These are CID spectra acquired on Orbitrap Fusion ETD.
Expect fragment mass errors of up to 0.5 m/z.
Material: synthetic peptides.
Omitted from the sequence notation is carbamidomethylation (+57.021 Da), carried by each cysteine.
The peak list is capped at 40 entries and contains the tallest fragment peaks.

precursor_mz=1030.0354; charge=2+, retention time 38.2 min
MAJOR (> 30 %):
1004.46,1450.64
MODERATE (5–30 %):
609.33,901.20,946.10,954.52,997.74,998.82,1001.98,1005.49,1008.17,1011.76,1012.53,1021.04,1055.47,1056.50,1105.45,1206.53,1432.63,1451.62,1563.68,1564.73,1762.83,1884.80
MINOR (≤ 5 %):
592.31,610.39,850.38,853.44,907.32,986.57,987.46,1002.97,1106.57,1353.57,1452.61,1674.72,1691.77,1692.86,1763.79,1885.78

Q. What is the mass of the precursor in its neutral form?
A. 2058.056 Da, from (m/z − 1.00728) × 2.

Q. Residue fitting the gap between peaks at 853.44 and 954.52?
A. The spacing of 101.08 matches threonine (T), whose residue mass is 101.05.

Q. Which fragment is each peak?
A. 850.38 y(7), 907.32 y(8) +G, 1004.46 y(9) +P, 1105.45 y(10) +T, 1206.53 y(11) +T, 1353.57 y(12) +F, 1450.64 y(13) +P, 1563.68 y(14) +L, 1691.77 y(15) +Q, 1762.83 y(16) +A, 946.10 y(17) 2+ +K, 609.33 b(6), 853.44 b(8) +PF, 954.52 b(9) +T, 1055.47 b(10) +T, 1884.80 b(18), 986.57 y(9)-H2O, 1432.63 y(13)-H2O, 1674.72 y(15)-NH3, 592.31 b(6)-NH3, 1021.04 prec-H2O 2+, 610.39 b(6) M+1, 1005.49 y(9) M+1, 1056.50 b(10) M+1, 1106.57 y(10) M+1, 1451.62 y(13) M+1, 1564.73 y(14) M+1, 1692.86 y(15) M+1, 1763.79 y(16) M+1, 1885.78 b(18) M+1

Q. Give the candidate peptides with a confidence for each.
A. PAKAQLPFTTPGPFTTNDR
Certainty: 99%
Other contenders: none found

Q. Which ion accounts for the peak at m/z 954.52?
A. Ion: b(9). m/z: 954.52. Corresponds to the first 9 residues (PAKAQLPFT), charge 1+.